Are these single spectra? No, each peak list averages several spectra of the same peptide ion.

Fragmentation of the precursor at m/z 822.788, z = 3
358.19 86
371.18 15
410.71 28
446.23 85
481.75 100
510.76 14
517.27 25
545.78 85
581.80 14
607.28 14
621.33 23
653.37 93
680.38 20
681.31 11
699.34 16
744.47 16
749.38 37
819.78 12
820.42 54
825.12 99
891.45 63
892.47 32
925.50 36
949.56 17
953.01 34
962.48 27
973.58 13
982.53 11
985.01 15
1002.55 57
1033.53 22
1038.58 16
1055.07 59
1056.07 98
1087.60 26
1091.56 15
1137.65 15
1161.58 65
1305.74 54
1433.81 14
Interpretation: LHVAEAGAAAAAGAPAVLLLHGFPEL
Est. probability: 0.99
Mods: none | Elemental formula: C114H180N30O31 | Calculated monoisotopic mass: 2465.3431 Da | Bonds covered: 14 of 25 | Residues the ladder does not order: L1-A6, G7-A8, P15-A16, G22-F23, P24-L26
Labelled peaks: 358.19 -> y3, 371.18 -> int. VAEA, 410.71 -> b9++, 446.23 -> b10++, 481.75 -> b11++, 517.27 -> b12++, 545.78 -> b13++, 621.33 -> b6, 653.37 -> y12++, 681.31 -> y6-H2O, 699.34 -> y6, 749.38 -> b8, 820.42 -> b9, 891.45 -> b10, 892.47 -> b10 isotope, 925.50 -> y8, 953.01 -> b21++, 962.48 -> b11, 1033.53 -> b12, 1038.58 -> y9, 1055.07 -> b23++, 1137.65 -> y10, 1161.58 -> b14, 1305.74 -> y12, 1433.81 -> y14

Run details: The sample originates from Zea mays. Tandem mass spectra were obtained by CID.